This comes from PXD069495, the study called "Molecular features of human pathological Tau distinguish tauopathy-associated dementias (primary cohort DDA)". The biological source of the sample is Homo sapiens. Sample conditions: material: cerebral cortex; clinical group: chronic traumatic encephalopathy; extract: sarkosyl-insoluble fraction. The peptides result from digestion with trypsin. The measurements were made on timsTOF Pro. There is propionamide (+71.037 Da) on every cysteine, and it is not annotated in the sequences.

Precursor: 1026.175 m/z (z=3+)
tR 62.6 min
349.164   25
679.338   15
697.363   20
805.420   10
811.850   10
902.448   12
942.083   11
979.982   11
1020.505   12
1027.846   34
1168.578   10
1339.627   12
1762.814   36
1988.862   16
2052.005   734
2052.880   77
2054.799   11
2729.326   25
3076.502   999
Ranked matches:
1. NTALETLHQNSITQVSIYEVDKQDCR - 60%
Measured neutral mass: 3075.503 Da
Fragment annotation:
3076.502 → precursor+
2052.005 → y17-NH3+
349.164 → y2+
1020.505 → precursor-NH3+++
1339.627 → y10+